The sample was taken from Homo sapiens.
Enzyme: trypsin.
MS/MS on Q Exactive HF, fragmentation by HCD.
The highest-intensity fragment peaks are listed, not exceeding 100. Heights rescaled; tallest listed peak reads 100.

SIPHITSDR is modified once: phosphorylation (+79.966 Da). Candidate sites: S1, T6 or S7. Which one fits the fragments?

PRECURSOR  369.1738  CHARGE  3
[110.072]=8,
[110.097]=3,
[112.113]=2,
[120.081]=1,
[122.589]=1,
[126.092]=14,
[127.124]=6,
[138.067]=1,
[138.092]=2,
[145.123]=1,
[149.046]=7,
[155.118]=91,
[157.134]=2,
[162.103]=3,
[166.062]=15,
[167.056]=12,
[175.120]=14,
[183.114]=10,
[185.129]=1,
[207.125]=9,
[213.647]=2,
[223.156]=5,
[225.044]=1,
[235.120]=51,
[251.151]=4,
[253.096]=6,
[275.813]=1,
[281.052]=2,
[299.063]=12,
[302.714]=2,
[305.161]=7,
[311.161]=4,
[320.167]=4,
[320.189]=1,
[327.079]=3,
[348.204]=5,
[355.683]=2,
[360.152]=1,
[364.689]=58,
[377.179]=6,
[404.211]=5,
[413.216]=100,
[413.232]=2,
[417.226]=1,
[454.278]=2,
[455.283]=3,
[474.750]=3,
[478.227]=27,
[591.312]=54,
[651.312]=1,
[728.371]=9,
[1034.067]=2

The modification is placed on S1, which gives S(ph)IPHITSDR. On the basis of y6^2 at 364.689, y7^2 at 413.216 and y5 at 591.312, the site that fits is S1, not T6. Ion evidence (y6^2 at 364.689, y7^2 at 413.216 and y5 at 591.312) fits S1, not S7.

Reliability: 0.99
Marked peaks:
110.07  imm(H)
175.12  y1
183.11  b2-H3PO4
207.13  internal-PH-CO
223.16  internal-HI-CO
235.12  internal-PH
251.15  internal-HI
253.10  a2
275.81  y7^3
348.20  internal-IPH
355.68  y6-H2O^2
360.15  y3-NH3
364.69  y6^2
377.18  y3
404.21  y7-H2O^2
413.22  y7^2
417.23  b4-H3PO4
478.23  y4
591.31  y5
651.31  internal-PHITSD
728.37  y6